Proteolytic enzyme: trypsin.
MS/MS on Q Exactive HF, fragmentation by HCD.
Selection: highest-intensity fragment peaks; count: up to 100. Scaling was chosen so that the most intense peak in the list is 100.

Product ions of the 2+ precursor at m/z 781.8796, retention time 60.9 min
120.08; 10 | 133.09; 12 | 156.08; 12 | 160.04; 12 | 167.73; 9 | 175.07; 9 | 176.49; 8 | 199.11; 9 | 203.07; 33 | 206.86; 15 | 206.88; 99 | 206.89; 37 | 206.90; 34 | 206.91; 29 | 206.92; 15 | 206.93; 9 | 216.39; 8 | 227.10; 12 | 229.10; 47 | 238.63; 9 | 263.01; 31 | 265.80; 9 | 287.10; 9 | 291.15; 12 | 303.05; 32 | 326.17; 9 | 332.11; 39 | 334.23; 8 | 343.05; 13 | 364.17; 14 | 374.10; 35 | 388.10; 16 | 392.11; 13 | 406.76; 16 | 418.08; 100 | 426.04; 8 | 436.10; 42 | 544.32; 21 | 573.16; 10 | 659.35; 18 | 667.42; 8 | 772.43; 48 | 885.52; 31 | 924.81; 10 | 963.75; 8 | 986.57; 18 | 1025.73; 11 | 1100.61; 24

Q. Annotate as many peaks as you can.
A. 175.07: a2; 203.07: b2; 332.11: b3; 544.32: y5; 659.35: y6; 772.43: y7; 885.52: y8; 986.57: y9; 1100.61: y10

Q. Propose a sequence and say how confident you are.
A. SDEMNTILDNLAAR [confident, 99%]

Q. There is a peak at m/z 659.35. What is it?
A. m/z 659.35 represents y6, namely the last 6 residues (DNLAAR), charge 1+.

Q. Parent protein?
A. Pro-glucagon (GCG, P01275), residues 152 to 165.